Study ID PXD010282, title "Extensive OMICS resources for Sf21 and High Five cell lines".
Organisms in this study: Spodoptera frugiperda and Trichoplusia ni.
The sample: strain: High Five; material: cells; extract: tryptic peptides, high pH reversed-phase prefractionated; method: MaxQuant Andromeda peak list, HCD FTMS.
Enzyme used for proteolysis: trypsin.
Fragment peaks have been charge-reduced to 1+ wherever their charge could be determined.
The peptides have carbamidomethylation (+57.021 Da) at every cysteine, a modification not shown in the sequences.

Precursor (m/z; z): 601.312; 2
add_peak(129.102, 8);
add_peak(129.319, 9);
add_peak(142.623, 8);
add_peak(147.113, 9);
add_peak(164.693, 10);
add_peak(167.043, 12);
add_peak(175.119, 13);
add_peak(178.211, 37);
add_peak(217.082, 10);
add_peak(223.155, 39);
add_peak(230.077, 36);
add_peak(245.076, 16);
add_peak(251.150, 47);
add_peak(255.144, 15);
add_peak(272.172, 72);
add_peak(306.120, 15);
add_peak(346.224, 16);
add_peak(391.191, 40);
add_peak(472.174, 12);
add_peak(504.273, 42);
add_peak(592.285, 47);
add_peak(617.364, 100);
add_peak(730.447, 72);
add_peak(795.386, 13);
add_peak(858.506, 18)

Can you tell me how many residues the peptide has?
10 residues.

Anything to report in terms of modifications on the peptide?
No, none to report.

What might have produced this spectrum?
{"DNNQIILSER": "99%"}

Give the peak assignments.
175.119 y1, 217.082 internal-SE, 230.077 b2, 391.191 y3, 472.174 b4, 504.273 y4, 617.364 y5, 730.447 y6, 858.506 y7

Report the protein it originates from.
Uncharacterized protein LOC113502344 (LOC113502344, A0A7E5WG60, Trichoplusia ni), residues 452 to 461 (not unique: other genes encoding it, 2).